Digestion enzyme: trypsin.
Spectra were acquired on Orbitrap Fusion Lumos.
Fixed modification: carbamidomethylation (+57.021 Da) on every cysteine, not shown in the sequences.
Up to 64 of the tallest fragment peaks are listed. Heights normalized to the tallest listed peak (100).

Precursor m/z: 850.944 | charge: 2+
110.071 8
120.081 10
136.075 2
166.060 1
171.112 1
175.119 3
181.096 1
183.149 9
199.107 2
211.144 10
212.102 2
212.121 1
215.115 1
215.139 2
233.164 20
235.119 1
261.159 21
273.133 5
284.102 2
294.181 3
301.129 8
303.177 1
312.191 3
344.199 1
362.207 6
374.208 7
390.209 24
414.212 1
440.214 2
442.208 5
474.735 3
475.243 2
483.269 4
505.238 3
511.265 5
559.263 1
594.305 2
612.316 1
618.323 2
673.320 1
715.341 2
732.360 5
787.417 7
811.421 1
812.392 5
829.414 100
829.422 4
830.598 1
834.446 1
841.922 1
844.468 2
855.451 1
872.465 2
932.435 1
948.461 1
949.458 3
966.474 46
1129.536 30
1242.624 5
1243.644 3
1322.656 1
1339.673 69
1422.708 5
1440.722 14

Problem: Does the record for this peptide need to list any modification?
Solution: None.

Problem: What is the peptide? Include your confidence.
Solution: FLTPIYHPNIDSAGR [0.99]

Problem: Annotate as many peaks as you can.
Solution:
y(1)	175.119
y(3)	303.177
y(4)	390.209
y(5)	505.238
y(6)	618.323
y(7)	732.360
y(8)	829.414
y(9)	966.474
y(10)	1129.536
y(11)	1242.624
y(12)	1339.673
y(13)	1440.722
b(2)	261.159
b(3)	362.207
b(7)	872.465
y(2)-NH3	215.115
y(7)-NH3	715.341
y(8)-NH3	812.392
y(9)-H2O	948.461
y(9)-H2O²⁺	474.735
y(12)-NH3	1322.656
y(13)-H2O	1422.708
b(3)-H2O	344.199
a(2)	233.164
a(7)	844.468
TP-CO internal	171.112
TP-H2O internal	181.096
PI-CO internal	183.149
TP internal	199.107
PI internal	211.144
PN internal	212.102
LT internal	215.139
HP internal	235.119
YH-CO internal	273.133
LTP-H2O internal	294.181
YH internal	301.129
LTP internal	312.191
PIY internal	374.208
IYH internal	414.212
PNID internal	440.214
PIYH internal	511.265
Imm-H	110.071
Imm-F	120.081
Imm-Y	136.075

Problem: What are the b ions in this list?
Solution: b2, b3 and b7.

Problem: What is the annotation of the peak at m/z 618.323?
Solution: m/z 618.323: y(6), the last 6 residues (IDSAGR), charge 1+.

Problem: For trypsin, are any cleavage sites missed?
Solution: No site was missed.